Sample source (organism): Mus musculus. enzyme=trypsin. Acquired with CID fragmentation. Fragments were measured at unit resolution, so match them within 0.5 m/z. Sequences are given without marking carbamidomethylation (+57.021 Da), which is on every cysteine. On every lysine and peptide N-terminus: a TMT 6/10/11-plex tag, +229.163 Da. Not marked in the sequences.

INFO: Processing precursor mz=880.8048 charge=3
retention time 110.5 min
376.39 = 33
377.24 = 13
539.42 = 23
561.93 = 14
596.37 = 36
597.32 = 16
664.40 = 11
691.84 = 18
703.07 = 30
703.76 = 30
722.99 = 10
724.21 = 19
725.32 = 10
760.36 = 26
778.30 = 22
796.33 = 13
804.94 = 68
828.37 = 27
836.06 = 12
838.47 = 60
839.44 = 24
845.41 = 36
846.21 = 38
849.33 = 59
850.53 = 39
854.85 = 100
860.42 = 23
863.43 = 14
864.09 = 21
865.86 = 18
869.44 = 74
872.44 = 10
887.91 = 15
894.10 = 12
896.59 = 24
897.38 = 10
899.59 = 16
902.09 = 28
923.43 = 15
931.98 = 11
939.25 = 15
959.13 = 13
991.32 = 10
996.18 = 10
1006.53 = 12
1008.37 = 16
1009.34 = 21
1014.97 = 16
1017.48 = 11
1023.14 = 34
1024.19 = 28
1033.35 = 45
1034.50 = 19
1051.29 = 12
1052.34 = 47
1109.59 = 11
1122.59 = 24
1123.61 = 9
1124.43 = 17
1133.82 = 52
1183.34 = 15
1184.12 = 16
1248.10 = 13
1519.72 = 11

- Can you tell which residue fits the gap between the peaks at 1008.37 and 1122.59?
  gap=114.22; residue=asparagine (N); residue mass=114.04

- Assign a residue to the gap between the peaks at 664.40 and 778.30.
  For a gap of 113.90, the match is asparagine (N), with residue mass 114.04.

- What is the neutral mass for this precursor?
  By the relation M = (m/z − 1.00728) × 3, M is 2639.393 Da.

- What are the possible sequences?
  FTWNAPSPQFINGINQGYK
Confidence: secure

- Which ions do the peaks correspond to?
  y_1 (376.39), y_2 (539.42), y_8^2 (561.93), y_3 (596.37), y_3 iso1 (597.32), b_3 (664.40), y_10^2 (691.84), b_10^2 (703.07), y_4 (724.21), y_4 iso1 (725.32), b_4-H2O or b_11^2 (760.36), b_4 (778.30), y_5 (838.47), y_5 iso1 (839.44), b_13^2 (845.41), b_5 (849.33), y_14^2 (896.59), b_14^2 (902.09), y_15^2 (931.98), b_15^2 (959.13), y_7 (1008.37), b_16^2 (1023.14), b_7 (1033.35), b_7 iso1 (1034.50), y_8 (1122.59), y_8 iso1 (1123.61)